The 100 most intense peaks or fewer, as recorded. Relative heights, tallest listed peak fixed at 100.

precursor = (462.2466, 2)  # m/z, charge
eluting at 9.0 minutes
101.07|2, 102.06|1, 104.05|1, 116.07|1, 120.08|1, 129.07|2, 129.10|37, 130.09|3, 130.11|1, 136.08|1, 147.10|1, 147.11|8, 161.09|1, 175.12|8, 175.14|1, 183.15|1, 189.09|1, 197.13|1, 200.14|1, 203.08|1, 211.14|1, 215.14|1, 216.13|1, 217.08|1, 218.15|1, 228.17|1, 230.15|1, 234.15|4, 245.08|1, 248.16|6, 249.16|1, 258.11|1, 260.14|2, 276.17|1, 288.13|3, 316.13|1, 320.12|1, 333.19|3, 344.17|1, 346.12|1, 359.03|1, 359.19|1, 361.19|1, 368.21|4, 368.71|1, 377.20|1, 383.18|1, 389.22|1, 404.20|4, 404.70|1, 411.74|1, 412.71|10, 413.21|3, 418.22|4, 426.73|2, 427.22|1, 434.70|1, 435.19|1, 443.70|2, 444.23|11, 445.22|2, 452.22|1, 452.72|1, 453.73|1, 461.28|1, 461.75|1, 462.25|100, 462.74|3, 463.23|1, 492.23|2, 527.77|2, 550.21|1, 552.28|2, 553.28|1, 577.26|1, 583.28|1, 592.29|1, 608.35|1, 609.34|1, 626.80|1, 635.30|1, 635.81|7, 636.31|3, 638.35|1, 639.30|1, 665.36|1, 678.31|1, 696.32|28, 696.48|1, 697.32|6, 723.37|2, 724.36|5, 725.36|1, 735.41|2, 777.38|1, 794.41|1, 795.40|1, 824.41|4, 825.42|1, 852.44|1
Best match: VKGFDETK
Match confidence: 0.99
PTMs: none | Elemental formula: C41H66N10O14 | Precursor error: +2.9 ppm | Matched intensity: 68% | Bonds covered: 7 of 7 | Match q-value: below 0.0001 | Protein: DUF4177 domain-containing protein (Celly_1987, F0RDP8) | Neutral mass: 922.479 Da | Order not fixed by the main ion series: none
Matched peaks:
147.11 → y1
248.16 → y2
377.20 → y3
492.23 → y4
639.30 → y5
696.32 → y6
824.41 → y7
412.71 → y7++
228.17 → b2
777.38 → b7
129.10 → y1-H2O
130.09 → y1-NH3
230.15 → y2-H2O
359.19 → y3-H2O
678.31 → y6-H2O
404.20 → y7-NH3++
211.14 → b2-NH3
453.73 → precursor-NH3++
462.25 → precursor++
320.12 → internal-GFD
333.19 → internal-KGF
346.12 → internal-DET
102.06 → imm(E)
120.08 → imm(F)
130.11 → y1-H2O iso1
249.16 → y2 iso1
404.70 → y7-NH3++ iso1
413.21 → y7++ iso1
462.74 → precursor++ iso1
697.32 → y6 iso1
825.42 → y7 iso1

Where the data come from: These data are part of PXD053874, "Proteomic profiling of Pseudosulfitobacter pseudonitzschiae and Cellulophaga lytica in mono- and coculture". Species in the dataset: Cellulophaga lytica and Pseudosulfitobacter pseudonitzschiae. Experimental condition: material: cells from agar colonies; medium: RMAR agar (1.2% agar). The proteins had been digested by trypsin. Spectra from Orbitrap Exploris 480, fragmentation method HCD.